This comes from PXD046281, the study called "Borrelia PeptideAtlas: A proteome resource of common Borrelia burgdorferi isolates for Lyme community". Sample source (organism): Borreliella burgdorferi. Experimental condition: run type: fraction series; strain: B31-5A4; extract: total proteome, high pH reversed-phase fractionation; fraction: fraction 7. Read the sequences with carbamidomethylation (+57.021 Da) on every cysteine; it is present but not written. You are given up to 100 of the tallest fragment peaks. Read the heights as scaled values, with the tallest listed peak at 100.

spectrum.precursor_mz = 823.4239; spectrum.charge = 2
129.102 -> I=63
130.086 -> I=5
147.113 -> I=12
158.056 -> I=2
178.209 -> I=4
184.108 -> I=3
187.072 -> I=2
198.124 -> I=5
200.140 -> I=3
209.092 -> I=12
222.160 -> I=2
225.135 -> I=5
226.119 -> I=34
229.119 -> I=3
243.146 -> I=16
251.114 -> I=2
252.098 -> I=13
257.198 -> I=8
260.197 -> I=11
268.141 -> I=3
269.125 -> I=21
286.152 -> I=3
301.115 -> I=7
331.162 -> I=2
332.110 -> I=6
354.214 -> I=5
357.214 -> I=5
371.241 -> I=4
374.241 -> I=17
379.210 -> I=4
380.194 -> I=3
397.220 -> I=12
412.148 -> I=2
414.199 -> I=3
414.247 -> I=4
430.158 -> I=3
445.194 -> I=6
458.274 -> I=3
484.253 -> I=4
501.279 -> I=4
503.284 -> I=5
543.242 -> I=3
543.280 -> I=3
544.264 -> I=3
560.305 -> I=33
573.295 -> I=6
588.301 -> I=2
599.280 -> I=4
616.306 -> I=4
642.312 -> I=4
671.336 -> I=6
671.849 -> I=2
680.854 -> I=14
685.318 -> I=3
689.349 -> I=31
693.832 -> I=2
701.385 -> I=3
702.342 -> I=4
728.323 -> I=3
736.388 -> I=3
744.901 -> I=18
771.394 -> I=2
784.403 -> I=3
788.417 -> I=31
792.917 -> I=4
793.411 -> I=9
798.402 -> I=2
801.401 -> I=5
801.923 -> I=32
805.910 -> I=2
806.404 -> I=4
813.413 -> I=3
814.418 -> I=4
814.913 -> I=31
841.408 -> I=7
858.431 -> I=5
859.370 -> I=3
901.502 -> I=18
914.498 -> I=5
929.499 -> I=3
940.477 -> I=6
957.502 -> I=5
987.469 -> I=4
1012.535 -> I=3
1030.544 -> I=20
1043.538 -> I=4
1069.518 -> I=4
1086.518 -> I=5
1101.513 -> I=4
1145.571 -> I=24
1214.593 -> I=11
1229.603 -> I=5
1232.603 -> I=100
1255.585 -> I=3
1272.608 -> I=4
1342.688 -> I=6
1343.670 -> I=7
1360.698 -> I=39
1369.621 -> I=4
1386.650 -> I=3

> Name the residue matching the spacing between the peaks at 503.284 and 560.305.
Here the gap is 57.021, a match for glycine (G) with its residue mass of 57.021.

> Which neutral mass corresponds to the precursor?
1644.833 Da, which is the difference m/z − 1.00728 multiplied by 2.

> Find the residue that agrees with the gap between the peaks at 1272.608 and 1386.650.
The step is 114.042; asparagine (N) has residue mass 114.043 and matches it.

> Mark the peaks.
147.113 [y1] | 260.197 [y2] | 374.241 [y3] | 503.284 [y4] | 560.305 [y5] | 689.349 [y6] | 788.417 [y7] | 901.502 [y8] | 1030.544 [y9] | 1145.571 [y10] | 573.295 [y10 2+] | 1232.603 [y11] | 1360.698 [y12] | 680.854 [y12 2+] | 744.901 [y13 2+] | 858.431 [b7] | 1272.608 [b11] | 1386.650 [b12] | 129.102 [y1-H2O] | 130.086 [y1-NH3] | 357.214 [y3-NH3] | 543.280 [y5-NH3] | 671.336 [y6-H2O] | 771.394 [y7-NH3] | 1012.535 [y9-H2O] | 1214.593 [y11-H2O] | 1342.688 [y12-H2O] | 1343.670 [y12-NH3] | 671.849 [y12-H2O 2+] | 736.388 [y13-NH3 2+] | 1069.518 [b9-NH3] | 1369.621 [b12-NH3] | 685.318 [b12-NH3 2+] | 814.418 [precursor-H2O 2+] | 814.913 [precursor-NH3 2+] | 187.072 [int(EG)] | 229.119 [int(VE)] | 257.198 [int(KK)] | 301.115 [int(GEN)] | 331.162 [int(KSD)] | 332.110 [int(SDE)] | 414.199 [int(GENL)] | 430.158 [int(EGEN)] | 445.194 [int(SDEI)]

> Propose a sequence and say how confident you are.
[Acetyl]-N[Deamidated]KKSDEIVEGENLK 0.90

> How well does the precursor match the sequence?
The m/z calculates to 823.4176, so the error is +7.7 ppm.

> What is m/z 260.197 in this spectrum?
mz=260.197; ion=y2; description=the last 2 residues (LK), charge 1+

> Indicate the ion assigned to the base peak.
The ion observed at m/z 1232.603 is y11. It represents the last 11 residues (SDEIVEGENLK), charge 1+.